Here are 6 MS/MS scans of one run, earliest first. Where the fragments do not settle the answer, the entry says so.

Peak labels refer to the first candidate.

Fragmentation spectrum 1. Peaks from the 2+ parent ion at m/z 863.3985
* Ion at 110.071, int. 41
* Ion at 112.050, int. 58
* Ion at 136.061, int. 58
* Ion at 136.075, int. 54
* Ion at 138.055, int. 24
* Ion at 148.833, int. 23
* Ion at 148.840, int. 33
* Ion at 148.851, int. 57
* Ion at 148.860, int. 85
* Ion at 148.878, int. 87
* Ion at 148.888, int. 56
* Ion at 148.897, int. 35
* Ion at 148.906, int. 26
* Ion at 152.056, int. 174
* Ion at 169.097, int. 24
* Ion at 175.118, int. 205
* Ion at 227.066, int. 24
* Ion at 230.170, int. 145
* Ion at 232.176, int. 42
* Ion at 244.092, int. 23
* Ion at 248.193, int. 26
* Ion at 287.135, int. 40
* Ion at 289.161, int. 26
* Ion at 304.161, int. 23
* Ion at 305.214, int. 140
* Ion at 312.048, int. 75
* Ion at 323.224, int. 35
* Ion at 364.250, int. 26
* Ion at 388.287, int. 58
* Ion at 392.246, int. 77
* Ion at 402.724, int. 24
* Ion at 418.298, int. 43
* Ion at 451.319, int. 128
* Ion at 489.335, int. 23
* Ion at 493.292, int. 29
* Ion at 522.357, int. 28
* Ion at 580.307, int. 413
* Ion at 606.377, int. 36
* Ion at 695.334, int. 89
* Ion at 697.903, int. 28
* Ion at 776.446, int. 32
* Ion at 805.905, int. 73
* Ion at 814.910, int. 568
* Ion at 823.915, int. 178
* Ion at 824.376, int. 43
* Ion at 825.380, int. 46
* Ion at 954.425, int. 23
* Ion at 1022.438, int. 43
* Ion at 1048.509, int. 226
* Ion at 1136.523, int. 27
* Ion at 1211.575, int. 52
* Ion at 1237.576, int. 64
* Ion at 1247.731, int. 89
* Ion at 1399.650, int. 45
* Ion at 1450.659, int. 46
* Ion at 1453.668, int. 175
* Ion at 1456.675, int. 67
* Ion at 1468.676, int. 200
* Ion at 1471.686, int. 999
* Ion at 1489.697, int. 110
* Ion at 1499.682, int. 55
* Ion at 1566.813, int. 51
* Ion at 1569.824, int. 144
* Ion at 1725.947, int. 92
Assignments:
- 136.075: imm Y
- 175.118: y1
- 287.135: y2-NH3
- 304.161: y2
- 305.214: intact tag
- 364.250: a1
- 392.246: b1
- 493.292: b2
- 580.307: y4
- 606.377: b3
- 695.334: y5
- 824.376: y6
- 825.380: y6 isotope
- 1022.438: y8-H3PO4
- 1048.509: b7-H3PO4
- 1211.575: b8-H3PO4
Top hit: (tmtpro)-STLS(ph)EEDYIER
Chance of being right: 0.99
Precursor error: -0.4 ppm
Share of listed intensity explained: 25%
Observed mass: 1724.782 Da

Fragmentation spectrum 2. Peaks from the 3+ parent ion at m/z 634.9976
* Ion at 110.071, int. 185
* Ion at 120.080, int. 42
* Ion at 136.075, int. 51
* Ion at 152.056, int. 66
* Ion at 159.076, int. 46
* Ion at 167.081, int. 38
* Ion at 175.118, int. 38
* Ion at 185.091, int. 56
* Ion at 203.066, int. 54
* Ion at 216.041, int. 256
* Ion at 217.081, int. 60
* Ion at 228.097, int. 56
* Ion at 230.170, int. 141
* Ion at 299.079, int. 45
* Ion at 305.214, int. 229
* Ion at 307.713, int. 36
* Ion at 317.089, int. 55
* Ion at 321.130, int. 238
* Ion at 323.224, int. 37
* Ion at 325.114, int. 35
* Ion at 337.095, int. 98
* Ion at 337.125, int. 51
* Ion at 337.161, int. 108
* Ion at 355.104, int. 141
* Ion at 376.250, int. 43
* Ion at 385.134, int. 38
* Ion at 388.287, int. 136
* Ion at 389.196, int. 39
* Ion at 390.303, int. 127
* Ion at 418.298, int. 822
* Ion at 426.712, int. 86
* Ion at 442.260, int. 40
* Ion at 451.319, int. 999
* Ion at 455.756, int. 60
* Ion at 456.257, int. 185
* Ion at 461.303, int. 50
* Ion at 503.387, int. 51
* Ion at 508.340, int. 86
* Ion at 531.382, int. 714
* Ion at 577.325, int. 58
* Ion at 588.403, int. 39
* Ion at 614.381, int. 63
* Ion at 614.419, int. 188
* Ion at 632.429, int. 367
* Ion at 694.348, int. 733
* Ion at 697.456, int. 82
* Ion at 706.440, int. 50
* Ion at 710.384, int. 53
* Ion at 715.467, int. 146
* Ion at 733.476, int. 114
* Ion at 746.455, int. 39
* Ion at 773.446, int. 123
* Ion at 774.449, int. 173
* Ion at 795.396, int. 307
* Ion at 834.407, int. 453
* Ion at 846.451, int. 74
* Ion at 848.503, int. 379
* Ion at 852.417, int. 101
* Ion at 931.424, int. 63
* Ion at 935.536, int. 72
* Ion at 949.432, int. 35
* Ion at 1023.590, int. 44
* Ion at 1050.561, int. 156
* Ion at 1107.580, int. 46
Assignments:
- 136.075: imm Y
- 159.076: int. GT
- 203.066: int. DS
- 216.041: imm Y(ph)
- 217.081: int. TD
- 305.214: intact tag
- 389.196: y3-H2O²⁺
- 390.303: a1
- 418.298: b1
- 426.712: y4²⁺
- 451.319: y1
- 503.387: a2
- 531.382: b2
- 614.419: b3-H2O
- 632.429: b3
- 694.348: y2
- 715.467: b4-H2O
- 733.476: b4
- 795.396: y3
- 834.407: y4-H2O
- 848.503: b5
- 852.417: y4
- 935.536: b6
- 949.432: y5-H2O
- 1050.561: b7
- 1107.580: b8
Top hit: (tmtpro)-LITTDSDGTY(ph)K(tmtpro) picked at isotope +1
Chance of being right: 0.99
Share of listed intensity explained: 69%
Observed mass: 1901.971 Da (M+1 peak)

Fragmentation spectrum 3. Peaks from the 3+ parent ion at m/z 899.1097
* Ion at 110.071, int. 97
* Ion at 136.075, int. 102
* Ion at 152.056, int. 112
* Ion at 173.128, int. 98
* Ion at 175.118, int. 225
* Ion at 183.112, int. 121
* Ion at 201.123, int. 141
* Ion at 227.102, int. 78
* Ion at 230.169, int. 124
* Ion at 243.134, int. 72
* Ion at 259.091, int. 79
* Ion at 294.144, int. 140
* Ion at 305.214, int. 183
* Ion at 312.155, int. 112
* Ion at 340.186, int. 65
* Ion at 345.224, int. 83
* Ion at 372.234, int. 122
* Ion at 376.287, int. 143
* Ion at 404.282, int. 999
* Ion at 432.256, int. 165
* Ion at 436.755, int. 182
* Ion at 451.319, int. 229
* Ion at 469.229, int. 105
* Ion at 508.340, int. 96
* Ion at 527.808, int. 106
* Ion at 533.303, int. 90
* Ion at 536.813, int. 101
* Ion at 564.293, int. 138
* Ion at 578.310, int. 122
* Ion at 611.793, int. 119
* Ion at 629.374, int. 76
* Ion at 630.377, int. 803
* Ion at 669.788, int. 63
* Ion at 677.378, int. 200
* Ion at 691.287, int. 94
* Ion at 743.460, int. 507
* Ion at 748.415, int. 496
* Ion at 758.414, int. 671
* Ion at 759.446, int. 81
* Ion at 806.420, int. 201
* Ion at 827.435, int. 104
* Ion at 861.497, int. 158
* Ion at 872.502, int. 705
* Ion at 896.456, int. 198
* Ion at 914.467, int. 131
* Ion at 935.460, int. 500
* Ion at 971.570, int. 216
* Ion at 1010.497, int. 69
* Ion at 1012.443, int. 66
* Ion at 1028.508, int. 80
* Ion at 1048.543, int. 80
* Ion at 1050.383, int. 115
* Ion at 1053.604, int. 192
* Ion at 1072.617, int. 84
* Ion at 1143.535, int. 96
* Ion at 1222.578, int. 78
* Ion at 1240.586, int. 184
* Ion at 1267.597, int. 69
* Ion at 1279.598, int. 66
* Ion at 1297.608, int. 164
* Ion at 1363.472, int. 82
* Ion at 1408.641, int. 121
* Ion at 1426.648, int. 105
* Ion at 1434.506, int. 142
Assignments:
- 173.128: int. VT-CO
- 175.118: y1
- 183.112: int. VT-H2O
- 201.123: int. VT
- 227.102: int. PE
- 243.134: int. EI
- 305.214: intact tag
- 340.186: int. PEI
- 345.224: y3
- 376.287: a1
- 404.282: b1
- 432.256: y4
- 469.229: int. PEIE
- 533.303: y5
- 630.377: b3
- 669.788: y12²⁺
- 743.460: b4
- 758.414: y7
- 827.435: y8-H2O
- 872.502: b5
- 914.467: y9-H3PO4
- 971.570: b6
- 1012.443: y9
- 1028.508: y10-H3PO4
- 1072.617: b7
- 1143.535: y11-H3PO4
- 1240.586: y12-H3PO4
- 1297.608: y13-H3PO4
- 1426.648: y14-H3PO4
Top hit: (tmtpro)-VPEIEVTVEGPN(deam)NS(ph)SPQTSAVR
Chance of being right: 0.70
Other candidates: (tmtpro)-VPEIEVTVEGPNN(deam)S(ph)SPQTSAVR (confidence 0.20)
Observed mass: 2694.307 Da

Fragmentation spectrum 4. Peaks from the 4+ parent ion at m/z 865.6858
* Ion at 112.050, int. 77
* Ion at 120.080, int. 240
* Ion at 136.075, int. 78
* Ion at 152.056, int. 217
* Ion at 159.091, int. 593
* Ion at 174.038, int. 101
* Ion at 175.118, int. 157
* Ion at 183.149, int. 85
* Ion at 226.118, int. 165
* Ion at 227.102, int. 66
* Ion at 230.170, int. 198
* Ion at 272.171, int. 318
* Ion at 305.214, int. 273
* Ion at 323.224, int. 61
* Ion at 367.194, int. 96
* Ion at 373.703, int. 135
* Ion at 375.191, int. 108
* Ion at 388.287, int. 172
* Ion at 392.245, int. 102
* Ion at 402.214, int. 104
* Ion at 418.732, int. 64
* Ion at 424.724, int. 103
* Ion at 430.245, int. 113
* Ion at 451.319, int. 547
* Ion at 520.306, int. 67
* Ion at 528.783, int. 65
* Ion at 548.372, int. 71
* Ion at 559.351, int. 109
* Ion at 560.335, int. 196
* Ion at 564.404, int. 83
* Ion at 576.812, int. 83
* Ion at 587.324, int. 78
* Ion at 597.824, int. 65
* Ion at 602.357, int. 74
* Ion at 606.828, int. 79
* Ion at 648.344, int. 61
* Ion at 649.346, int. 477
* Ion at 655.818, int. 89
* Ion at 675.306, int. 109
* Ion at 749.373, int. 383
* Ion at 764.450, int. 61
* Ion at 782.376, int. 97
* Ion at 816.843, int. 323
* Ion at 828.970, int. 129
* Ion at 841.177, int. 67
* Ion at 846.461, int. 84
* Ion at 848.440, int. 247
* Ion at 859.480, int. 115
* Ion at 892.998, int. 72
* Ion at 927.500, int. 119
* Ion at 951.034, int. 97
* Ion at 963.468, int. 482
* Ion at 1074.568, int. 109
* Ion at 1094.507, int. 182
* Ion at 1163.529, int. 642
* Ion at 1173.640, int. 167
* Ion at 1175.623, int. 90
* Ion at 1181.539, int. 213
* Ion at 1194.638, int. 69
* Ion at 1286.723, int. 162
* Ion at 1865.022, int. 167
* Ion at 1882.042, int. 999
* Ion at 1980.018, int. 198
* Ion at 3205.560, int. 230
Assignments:
- 159.091: imm W
- 175.118: y1
- 226.118: int. PQ
- 272.171: y2
- 305.214: intact tag
- 392.245: b1
- 520.306: b2
- 528.783: y6²⁺
- 576.812: y7-NH3²⁺
- 649.346: y8²⁺
- 749.373: b4
- 764.450: y11-H3PO4²⁺
- 828.970: y12-H3PO4²⁺
- 848.440: b5
- 892.998: y13-H3PO4²⁺
- 963.468: b6
- 1094.507: b7
- 1163.529: b8-H2O
- 1181.539: b8
- 1882.042: y14-H3PO4
- 1980.018: y14
Top hit: (tmtpro)-SQNDVDMSWIPQETLNQINK(tmtpro)AS(ph)PR
Chance of being right: 0.65
Other candidates: (tmtpro)-SQNDVDMSWIPQET(ph)LNQINK(tmtpro)ASPR (confidence 0.30)
The site of the modification is ambiguous.
Observed mass: 3458.714 Da

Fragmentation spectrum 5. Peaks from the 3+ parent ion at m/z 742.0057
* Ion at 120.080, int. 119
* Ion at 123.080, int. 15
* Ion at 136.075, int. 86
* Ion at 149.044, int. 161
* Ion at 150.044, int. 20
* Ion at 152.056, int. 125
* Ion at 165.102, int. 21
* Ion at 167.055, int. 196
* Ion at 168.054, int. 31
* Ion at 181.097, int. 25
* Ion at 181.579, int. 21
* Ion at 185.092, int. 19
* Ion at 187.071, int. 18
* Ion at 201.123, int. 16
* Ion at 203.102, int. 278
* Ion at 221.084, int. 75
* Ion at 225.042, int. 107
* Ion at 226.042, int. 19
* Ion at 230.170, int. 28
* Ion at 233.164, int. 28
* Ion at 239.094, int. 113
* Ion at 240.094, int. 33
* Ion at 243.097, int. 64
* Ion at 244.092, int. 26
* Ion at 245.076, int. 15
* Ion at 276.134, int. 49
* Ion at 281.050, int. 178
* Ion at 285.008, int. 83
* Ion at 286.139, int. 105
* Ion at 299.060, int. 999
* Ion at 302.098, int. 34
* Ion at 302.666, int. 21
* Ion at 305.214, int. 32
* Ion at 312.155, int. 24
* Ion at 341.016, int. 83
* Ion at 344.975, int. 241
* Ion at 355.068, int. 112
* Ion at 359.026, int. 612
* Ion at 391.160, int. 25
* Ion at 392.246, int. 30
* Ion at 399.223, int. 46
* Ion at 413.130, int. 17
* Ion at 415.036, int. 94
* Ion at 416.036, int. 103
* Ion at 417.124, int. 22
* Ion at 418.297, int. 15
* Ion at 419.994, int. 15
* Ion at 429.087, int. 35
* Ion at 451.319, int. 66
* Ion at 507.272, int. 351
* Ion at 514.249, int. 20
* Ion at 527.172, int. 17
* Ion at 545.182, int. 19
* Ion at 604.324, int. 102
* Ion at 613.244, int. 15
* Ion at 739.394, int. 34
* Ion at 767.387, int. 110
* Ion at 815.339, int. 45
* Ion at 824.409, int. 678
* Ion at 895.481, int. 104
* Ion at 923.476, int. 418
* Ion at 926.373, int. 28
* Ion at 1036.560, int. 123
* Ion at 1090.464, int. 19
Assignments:
- 120.080: imm F
- 136.075: imm Y
- 185.092: y2-H2O
- 203.102: y2
- 286.139: y3-H3PO4
- 302.098: int. N(deam)GE
- 305.214: intact tag
- 391.160: int. FQN(deam)
- 392.246: b1
- 399.223: y4-H3PO4
- 417.124: int. N(deam)GED
- 507.272: b2
- 514.249: y5-H3PO4
- 604.324: b3
- 739.394: a4
- 767.387: b4
- 815.339: y8-H3PO4
- 824.409: b5
- 895.481: a6
- 923.476: b6
- 1036.560: b7
- 1090.464: y10-H3PO4
Top hit: (tmtpro)-SDPYGVIFQN(deam)GEDLT(ph)PS
Chance of being right: 0.90
Precursor error: +0.3 ppm
Share of listed intensity explained: 41%
Observed mass: 2222.995 Da

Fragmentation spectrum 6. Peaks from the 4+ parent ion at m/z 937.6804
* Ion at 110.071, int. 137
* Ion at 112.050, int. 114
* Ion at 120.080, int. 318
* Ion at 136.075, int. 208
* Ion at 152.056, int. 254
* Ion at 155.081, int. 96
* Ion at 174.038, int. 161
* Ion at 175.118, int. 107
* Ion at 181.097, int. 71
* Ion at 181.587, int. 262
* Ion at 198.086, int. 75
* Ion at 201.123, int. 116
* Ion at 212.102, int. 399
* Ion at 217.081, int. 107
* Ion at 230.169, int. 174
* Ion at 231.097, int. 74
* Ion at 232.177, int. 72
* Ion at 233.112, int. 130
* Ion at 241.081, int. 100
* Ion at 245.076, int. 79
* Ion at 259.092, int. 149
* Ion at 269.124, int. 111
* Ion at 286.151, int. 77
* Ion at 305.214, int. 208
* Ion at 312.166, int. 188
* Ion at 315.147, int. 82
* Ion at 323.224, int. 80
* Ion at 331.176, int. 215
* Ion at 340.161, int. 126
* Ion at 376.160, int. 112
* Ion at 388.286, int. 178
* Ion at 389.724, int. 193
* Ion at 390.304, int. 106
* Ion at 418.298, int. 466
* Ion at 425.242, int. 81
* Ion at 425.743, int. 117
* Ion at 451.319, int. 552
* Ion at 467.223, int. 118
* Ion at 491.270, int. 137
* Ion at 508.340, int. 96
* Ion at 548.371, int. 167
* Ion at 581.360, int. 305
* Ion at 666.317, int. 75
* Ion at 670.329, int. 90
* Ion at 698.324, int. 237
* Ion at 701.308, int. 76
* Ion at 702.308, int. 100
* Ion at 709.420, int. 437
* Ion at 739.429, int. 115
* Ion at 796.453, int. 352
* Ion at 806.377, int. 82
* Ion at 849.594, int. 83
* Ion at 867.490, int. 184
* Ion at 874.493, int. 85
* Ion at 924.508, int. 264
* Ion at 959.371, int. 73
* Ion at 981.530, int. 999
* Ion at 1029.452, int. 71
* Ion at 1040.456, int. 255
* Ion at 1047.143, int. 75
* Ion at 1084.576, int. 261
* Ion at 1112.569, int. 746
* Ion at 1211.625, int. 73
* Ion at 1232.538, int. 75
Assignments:
- 120.080: imm F
- 136.075: imm Y
- 212.102: int. PGG
- 233.112: y2
- 269.124: int. PGGG
- 305.214: intact tag
- 340.161: int. PGGGA
- 390.304: a1
- 418.298: b1
- 581.360: b2
- 709.420: b3
- 796.453: b4
- 867.490: b5
- 924.508: b6
- 981.530: b7
- 1084.576: a8
- 1112.569: b8
Top hit: (tmtpro)-LYQSAGGMP(ox)GGMPGGFPGGGAPPS(ph)GGASSGPTIEEVD picked at isotope +1
Chance of being right: 0.20
Other candidates: (tmtpro)-LYQSAGGMPGGM(ox)PGGFPGGGAPPSGGAS(ph)SGPTIEEVD picked at isotope +1 (confidence 0.10); (tmtpro)-LYQSAGGMPGGM(ox)PGGFPGGGAPPSGGASS(ph)GPTIEEVD picked at isotope +1 (confidence 0.10); (tmtpro)-LYQSAGGMPGGM(ox)PGGFPGGGAPPS(ph)GGASSGPTIEEVD picked at isotope +1 (confidence 0.10)
The site of the modification is ambiguous.
Observed mass: 3746.692 Da (M+1 peak)

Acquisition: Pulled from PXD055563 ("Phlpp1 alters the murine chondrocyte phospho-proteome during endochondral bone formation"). Material from Mus musculus was analysed. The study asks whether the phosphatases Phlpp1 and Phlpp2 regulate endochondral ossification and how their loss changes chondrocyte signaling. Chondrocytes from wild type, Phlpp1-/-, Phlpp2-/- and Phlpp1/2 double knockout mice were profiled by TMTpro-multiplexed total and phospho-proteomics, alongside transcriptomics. Experimental condition: material: chondrocytes; extract: phosphopeptide enriched (Fe-NTA); fraction: 01. Enzyme used for proteolysis: trypsin. Analysis was carried out on Orbitrap Fusion Lumos.